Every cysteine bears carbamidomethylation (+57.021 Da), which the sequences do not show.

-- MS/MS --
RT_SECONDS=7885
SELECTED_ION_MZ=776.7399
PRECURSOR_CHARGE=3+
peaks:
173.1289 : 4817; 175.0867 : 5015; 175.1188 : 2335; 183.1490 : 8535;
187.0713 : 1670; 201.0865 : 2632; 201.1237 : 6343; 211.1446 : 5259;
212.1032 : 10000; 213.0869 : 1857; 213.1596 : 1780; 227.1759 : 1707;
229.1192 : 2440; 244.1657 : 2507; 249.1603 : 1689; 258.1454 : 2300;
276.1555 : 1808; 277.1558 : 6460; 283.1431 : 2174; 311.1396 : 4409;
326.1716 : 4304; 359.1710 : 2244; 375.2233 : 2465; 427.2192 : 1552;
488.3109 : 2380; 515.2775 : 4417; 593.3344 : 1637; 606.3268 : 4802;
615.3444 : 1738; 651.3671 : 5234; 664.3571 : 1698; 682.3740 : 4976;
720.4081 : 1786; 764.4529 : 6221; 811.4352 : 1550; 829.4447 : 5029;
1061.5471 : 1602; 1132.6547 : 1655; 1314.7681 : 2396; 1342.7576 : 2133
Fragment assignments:
276.16: y2 +EK
375.22: y3 +V
488.31: y4 +L
651.37: y5 +Y
764.45: y6 +L
427.22: b4
682.37: b7 +LAA
829.44: b8 +F
258.15: y2-18
593.33: b6-18
664.36: b7-18
811.44: b8-18
326.17: PLD internal
Assignment: TPLDLAAFYGDAETVLYLVEK
Certainty: 0.90
Mass error: +1.8 ppm | Backbone bonds with an ion: 8 of 20 | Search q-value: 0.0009 | From protein: Protein TANC1 (TANC1, Q9C0D5) | Residues: 1213-1233 | Order not shown by the fragments: T1-D4, L5-A7, Y9-V15, E20-K21

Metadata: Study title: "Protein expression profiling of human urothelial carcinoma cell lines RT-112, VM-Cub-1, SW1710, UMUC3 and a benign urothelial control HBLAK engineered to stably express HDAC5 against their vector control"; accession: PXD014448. The sample is from Homo sapiens. The sample: strain: UM-UC-3; material: cultured cells; genotype: empty vector control; health: urothelial carcinoma; medium: DMEM GlutaMAX with 10% fetal calf serum. The proteins had been digested by trypsin. Recorded with HCD fragmentation (instrument: Q Exactive).